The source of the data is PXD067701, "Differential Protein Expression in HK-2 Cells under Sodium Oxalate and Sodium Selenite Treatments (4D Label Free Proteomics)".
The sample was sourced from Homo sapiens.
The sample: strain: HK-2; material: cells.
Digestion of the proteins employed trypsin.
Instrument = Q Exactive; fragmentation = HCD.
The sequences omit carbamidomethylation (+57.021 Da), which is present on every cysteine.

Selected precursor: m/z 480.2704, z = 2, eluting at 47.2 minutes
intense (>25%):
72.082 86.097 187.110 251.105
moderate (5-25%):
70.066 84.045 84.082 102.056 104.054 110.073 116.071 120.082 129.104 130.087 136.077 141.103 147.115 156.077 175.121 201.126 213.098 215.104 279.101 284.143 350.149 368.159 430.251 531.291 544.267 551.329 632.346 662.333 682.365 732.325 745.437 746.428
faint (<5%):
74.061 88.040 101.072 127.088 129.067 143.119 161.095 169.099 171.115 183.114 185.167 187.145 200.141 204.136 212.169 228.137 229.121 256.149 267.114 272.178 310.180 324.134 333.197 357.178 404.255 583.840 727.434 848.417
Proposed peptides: {"DVLTTPWK": "99%"}
Elemental formula: C45H70N10O13
Explained intensity: 56%
Bonds covered: 6 of 7
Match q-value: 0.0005
From protein: Tyrosine-protein kinase JAK1 (JAK1, P23458)
Species: Homo sapiens
Observed mass: 958.526 Da
Termini: one end was not made by the enzyme
Fragment assignments: 86.097 Imm-L/I, 187.110 a2, 72.082 Imm-V, 430.251 y3, 70.066 Imm-P, 215.104 b2, 745.437 y6, 129.104 y1-H2O, 147.115 y1, 84.082 Imm-K-NH3, 284.143 int. PW, 632.346 y5, 531.291 y4, 130.087 y1-NH3, 74.061 Imm-T, 88.040 a1, 310.180 b3-H2O, 333.197 y2, 727.434 y6-H2O, 256.149 int. PW-CO